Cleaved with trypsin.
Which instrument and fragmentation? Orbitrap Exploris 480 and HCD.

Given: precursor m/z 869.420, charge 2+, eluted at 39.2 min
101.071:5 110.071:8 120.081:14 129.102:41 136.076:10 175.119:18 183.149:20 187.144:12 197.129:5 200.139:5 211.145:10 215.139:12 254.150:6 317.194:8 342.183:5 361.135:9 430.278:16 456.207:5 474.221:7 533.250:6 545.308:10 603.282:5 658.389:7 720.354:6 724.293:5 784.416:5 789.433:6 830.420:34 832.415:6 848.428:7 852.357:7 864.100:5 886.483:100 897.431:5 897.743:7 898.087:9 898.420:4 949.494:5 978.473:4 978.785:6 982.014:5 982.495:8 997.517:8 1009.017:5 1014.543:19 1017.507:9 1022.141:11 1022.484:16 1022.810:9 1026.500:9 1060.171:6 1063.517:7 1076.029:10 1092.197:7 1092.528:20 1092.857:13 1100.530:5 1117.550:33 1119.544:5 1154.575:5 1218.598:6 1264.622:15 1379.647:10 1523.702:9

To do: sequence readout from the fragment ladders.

For the precursor at m/z 869.420 in charge state 2+, the neutral mass is 1736.825 Da.

y ladder, read from the C-terminal end, beginning with water plus a proton (19.018):
y1 175.119: +156.101 = R
y3 317.194: +142.075 = possibly A + A
y4 430.278: +113.084 = L/I
y5 545.308: +115.030 = D
y6 658.389: +113.081 = L/I
y7 789.433: +131.044 = M
y8 886.483: +97.050 = P
y9 1014.543: +128.060 = Q
y10 1117.550: +103.007 = C
y11 1264.622: +147.072 = F
y12 1379.647: +115.025 = D
y14 1523.702: +144.055 = a gap that may be G + S (this step gives no order)
Last y -> MH+ (whole peptide): 214.13 = a gap that may be L/I + T (this step gives no order)

b series, N-terminal residue first, counted from a proton (1.007):
b2 215.139: +214.132 = a gap that may be L/I + T (this step gives no order)
b 474.221: +259.082 = a gap that may be M + Q (this step gives no order)
b 724.293: +250.072 = a gap that may be C + F (this step gives no order)
b 852.357: +128.064 = Q

Sequence with mass gaps: {214.132}{144.055}DFCQPMLDL{142.075}R. Any L could be I.

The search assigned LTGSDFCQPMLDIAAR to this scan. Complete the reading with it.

Gap 214.132 -> LT (214.132)
Gap 144.055 -> GS (144.053)
Gap 142.075 -> AA (142.074)
The whole peptide comes to 1736.823 Da, against 1736.825 measured.

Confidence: 0.99
Annotation:
mz,ion
101.071,imm. Q
120.081,imm. F
175.119,y1
187.144,a2
197.129,b2-H2O
215.139,b2
254.150,b3-H2O
317.194,y3
342.183,internal-PML
361.135,internal-TGSD
430.278,y4
456.207,b5-H2O
474.221,b5
545.308,y5
603.282,b6-H2O
658.389,y6
724.293,b7
789.433,y7
852.357,b8
886.483,y8
997.517,y9-NH3
1014.543,y9
1100.530,y10-NH3
1117.550,y10
1264.622,y11
1379.647,y12
1523.702,y14